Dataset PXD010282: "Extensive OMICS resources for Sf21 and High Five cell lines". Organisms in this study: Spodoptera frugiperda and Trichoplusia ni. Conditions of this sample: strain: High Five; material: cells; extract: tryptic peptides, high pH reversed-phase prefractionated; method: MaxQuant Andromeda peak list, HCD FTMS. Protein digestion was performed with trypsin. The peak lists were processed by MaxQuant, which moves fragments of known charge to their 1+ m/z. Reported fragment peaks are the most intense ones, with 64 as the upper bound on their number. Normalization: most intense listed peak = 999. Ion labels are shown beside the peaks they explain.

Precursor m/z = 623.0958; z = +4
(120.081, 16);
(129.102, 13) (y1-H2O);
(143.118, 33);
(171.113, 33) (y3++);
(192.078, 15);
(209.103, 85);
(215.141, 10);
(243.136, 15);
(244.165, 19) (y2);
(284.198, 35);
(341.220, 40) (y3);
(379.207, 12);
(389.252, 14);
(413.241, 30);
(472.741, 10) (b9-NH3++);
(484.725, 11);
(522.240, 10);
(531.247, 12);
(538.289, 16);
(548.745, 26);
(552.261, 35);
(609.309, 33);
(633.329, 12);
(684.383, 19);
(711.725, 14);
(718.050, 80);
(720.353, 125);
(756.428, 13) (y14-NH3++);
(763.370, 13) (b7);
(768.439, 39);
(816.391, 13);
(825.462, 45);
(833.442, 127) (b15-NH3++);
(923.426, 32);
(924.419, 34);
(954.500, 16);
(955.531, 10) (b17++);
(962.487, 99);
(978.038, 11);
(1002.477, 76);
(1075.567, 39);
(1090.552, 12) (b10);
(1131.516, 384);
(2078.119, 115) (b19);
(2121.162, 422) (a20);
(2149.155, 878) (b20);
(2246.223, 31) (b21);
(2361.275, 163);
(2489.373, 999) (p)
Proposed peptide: GPPREPEVVEERPPLRAPAAPPK - 0.90
Modified residues: none; Elemental formula: C111H181N33O32; Monoisotopic mass: 2488.3550 Da; Mass error: -0.4 ppm; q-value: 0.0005; From protein: Plasminogen activator inhibitor 1 RNA-binding protein-like (LOC113508773, A0A7E5X365); Protein positions: 353-375